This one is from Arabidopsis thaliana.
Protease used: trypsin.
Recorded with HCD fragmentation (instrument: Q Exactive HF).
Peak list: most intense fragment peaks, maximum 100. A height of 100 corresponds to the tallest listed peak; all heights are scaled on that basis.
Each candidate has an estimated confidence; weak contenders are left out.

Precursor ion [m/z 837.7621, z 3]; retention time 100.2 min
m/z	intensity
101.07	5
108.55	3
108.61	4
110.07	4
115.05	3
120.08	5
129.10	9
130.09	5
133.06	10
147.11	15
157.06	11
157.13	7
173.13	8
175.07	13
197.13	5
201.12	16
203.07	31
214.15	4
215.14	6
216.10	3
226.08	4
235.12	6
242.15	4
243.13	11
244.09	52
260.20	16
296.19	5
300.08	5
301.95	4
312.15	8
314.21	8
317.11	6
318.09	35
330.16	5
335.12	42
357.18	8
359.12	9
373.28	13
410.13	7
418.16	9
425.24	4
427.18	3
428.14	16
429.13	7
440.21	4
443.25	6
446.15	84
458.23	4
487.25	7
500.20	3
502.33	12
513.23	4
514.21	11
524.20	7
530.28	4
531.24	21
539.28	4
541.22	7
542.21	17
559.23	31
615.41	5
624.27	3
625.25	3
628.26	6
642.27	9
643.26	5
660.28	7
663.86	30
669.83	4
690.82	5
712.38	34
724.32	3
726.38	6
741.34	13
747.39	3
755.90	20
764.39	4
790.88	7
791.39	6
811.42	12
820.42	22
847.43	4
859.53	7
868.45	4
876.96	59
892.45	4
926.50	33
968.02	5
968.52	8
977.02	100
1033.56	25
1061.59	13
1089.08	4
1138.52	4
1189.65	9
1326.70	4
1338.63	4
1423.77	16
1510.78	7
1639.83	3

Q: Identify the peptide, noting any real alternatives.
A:
1. SDDQITVIESPHQSDLMIELIK, 99%

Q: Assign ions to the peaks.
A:
- immonium Q, 101.07
- immonium H, 110.07
- y1-H2O, 129.10
- y1-NH3, 130.09
- y1, 147.11
- int. TV-CO, 173.13
- a2, 175.07
- int. IT-H2O, 197.13
- int. TV, 201.12
- b2, 203.07
- int. QI-CO, 214.15
- int. IT, 215.14
- int. QS, 216.10
- int. PH, 235.12
- int. QI, 242.15
- int. IE, 243.13
- int. DQ, 244.09
- y2, 260.20
- int. ITV-H2O, 296.19
- b3-H2O, 300.08
- int. IES-H2O, 312.15
- int. ITV, 314.21
- b3, 318.09
- int. IES, 330.16
- int. DQI, 357.18
- int. DDQ, 359.12
- y3, 373.28
- a4, 418.16
- b4-H2O, 428.14
- b4-NH3, 429.13
- int. TVIE, 443.25
- b4, 446.15
- int. DQIT, 458.23
- y4, 502.33
- a5, 531.24
- b5-H2O, 541.22
- b5-NH3, 542.21
- b5, 559.23
- y5, 615.41
- b6-H2O, 642.27
- b6-NH3, 643.26
- b6, 660.28
- y11++, 663.86
- y12++, 712.38
- b7-H2O, 741.34
- y13-NH3++, 747.39
- y13++, 755.90
- y14-H2O++, 811.42
- y14++, 820.42
- y7, 859.53
- y15-NH3++, 868.45
- y15++, 876.96
- y16++, 926.50
- y17-H2O++, 968.02
- y17-H2O++ 13C, 968.52
- y17++, 977.02
- y18++, 1033.56
- y9, 1061.59
- y19-NH3++, 1089.08
- y10, 1189.65
- y11, 1326.70
- y12, 1423.77
- y13, 1510.78
- y14, 1639.83

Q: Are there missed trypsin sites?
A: None.

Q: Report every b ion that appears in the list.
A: b2, b3, b4, b5 and b6.